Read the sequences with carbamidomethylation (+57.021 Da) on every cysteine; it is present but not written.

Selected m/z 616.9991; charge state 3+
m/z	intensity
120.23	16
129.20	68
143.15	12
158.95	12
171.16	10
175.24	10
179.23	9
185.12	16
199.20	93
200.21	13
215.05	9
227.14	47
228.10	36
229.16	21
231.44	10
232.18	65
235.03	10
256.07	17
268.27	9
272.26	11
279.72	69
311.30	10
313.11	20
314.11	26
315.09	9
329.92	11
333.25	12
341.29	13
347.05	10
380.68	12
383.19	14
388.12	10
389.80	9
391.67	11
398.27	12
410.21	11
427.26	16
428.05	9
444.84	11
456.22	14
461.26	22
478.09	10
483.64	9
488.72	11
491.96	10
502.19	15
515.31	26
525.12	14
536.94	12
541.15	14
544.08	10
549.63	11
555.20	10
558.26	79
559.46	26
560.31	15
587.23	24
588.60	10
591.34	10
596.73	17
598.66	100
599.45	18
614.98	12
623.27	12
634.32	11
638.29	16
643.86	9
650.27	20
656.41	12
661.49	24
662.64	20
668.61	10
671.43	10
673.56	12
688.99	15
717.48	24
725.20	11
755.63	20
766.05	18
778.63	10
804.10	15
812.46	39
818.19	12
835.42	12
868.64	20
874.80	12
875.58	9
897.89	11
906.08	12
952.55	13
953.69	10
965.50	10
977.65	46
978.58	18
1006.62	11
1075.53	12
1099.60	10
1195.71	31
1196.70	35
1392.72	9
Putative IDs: {"LLLDAKPPSGADLPGGN[Deamidated]GR": "99%"}
PTMs: deamidation on N17
Molecular formula: C80H133N23O27
Precursor error: +0.7 ppm
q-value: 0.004
Protein: N-(5'-phosphoribosyl)anthranilate isomerase (trpF, B7L1H5)
Position in protein: 129-147
Protein's organism: Methylorubrum extorquens
Labelled peaks: 175.24 (y1); 199.20 (a2); 227.14 (b2); 232.18 (y2); 279.72 (y6++); 347.05 (y3); 461.26 (y5); 558.26 (y6); 559.46 (y6 M+1); 598.66 (y13++); 671.43 (y7); 755.63 (y16++); 868.64 (y18++); 1195.71 (y13)

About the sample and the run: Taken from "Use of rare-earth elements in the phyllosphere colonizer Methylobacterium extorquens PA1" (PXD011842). The sample was taken from Methylorubrum extorquens PA1. Recorded for this sample: strain: PA1; material: bacterial cells. Protease: trypsin. The measurements used Orbitrap Fusion as the mass spectrometer and HCD for fragmentation. Fragments were measured at unit resolution, so match them within 0.5 m/z.